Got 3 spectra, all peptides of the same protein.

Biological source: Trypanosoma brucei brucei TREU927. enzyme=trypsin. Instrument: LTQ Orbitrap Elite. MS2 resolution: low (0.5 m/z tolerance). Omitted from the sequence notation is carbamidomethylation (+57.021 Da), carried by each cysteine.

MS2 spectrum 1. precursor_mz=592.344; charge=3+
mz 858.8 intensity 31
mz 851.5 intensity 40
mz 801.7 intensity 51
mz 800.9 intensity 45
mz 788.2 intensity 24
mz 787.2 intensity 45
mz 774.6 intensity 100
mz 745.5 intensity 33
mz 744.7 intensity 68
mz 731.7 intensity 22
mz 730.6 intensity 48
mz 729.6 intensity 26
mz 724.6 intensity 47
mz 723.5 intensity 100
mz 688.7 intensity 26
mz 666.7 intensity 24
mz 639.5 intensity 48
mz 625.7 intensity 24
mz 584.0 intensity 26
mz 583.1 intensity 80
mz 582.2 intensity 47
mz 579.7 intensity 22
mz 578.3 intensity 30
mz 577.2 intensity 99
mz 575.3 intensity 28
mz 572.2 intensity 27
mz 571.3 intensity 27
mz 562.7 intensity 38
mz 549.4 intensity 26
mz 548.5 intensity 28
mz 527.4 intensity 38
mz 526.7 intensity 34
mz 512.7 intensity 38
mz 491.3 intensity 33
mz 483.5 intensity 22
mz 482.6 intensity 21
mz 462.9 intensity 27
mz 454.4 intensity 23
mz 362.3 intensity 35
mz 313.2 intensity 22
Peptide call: RRSPQLWGAPGAPIIR, secure
Labelled peaks:
b2	313.2
b7^2	462.9
b8^2	491.3
b9^2	526.7
b10^2	575.3
b12^2	639.5
y13^2	688.7
y7	723.5
y7 isotope	724.6
b14^2	744.7
b15^2	800.9
y9	851.5

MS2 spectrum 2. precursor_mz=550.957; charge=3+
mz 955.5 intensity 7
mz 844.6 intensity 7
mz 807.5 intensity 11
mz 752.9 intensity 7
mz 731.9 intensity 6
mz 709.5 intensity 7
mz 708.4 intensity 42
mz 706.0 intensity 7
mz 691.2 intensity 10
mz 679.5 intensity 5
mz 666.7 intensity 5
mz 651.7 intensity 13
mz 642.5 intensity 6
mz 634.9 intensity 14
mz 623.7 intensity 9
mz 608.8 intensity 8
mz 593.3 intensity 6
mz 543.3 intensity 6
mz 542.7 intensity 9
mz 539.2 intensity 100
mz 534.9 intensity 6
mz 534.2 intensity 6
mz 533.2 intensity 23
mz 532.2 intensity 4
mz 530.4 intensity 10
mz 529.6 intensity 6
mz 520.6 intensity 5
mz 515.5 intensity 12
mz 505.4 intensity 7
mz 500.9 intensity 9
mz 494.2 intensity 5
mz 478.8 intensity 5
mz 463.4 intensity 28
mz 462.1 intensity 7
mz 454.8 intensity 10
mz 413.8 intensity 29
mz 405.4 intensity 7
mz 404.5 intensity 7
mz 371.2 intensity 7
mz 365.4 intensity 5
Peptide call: HLFMLTTVDIDAFK, secure
Labelled peaks:
y3	365.4
y7^2	404.5
b7-H2O^2	413.8
y8^2	454.8
b8-H2O^2 or y4-NH3	463.4
y9^2	505.4
y5	593.3
b11-H2O^2	634.9
b5	642.5
b12^2	679.5
y6	708.4
y6 isotope	709.5
b13^2	752.9
y7	807.5
b7	844.6

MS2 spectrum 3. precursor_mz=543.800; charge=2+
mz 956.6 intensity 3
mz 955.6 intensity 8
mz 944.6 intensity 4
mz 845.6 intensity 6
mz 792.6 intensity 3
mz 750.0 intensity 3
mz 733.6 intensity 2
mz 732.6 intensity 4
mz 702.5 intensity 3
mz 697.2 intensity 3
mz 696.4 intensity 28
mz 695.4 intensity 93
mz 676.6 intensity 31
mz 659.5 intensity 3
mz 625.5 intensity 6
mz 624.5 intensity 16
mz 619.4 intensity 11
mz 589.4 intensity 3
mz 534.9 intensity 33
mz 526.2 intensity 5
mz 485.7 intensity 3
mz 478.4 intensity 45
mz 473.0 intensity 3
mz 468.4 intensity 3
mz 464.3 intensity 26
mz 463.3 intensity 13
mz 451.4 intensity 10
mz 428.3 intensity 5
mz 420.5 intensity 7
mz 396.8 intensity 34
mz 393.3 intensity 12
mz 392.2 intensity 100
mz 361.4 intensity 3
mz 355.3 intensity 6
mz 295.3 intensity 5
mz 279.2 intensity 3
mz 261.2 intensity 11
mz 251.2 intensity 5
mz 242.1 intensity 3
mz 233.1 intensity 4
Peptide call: AAERPVAPYL, secure
Labelled peaks:
y2	295.3
y3	392.2
y3 isotope	393.3
b8^2	396.8
b4	428.3
y4	463.3
y8^2	473.0
b9^2	478.4
parent-H2O^2	534.9
b6	624.5
b6 isotope	625.5
y6	659.5
b7	695.4
b7 isotope	696.4
b8	792.6
y8	944.6
b9	955.6
b9 isotope	956.6

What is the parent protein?
Uncharacterized protein (Tb11.02.5670, Q384N9).

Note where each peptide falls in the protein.
RRSPQLWGAPGAPIIR (15-30), HLFMLTTVDIDAFK (87-100), AAERPVAPYL (179-188).

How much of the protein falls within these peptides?
Sequence coverage is 21% (40 of 188 residues).